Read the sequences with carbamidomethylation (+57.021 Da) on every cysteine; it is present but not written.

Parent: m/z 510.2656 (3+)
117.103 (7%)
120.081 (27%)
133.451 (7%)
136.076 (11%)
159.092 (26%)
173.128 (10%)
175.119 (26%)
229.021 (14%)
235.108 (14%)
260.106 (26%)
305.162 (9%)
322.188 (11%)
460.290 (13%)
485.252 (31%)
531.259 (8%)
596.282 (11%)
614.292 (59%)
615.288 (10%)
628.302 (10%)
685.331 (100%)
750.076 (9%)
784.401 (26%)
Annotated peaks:
mz,ion
175.12,y1
322.19,y2
485.25,y3
614.29,y4
685.33,y5
784.40,y6
260.11,b2
531.26,b5
305.16,y2-NH3
596.28,y4-H2O
120.08,immonium F
136.08,immonium Y
Best candidate: VCLTGLTVAEYFR, 99%
Calculated monoisotopic mass: 1527.7756 Da | Precursor error: -0.4 ppm | Share of listed intensity explained: 74% | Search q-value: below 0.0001 | Source protein: ATP synthase subunit beta, mitochondrial (atp-2, P46561) | Protein positions: 291-303 | Organism: Caenorhabditis elegans | Order taken from the database: V1-C2, L3-G5, L6-T7

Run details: The sample analysed here came from Caenorhabditis elegans. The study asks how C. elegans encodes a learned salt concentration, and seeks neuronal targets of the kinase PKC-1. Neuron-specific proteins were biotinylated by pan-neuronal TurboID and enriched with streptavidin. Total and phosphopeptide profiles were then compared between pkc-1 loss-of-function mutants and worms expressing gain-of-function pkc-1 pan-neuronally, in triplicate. Enzyme: trypsin. The mass spectrometer used was Q Exactive HF, with HCD as the fragmentation method.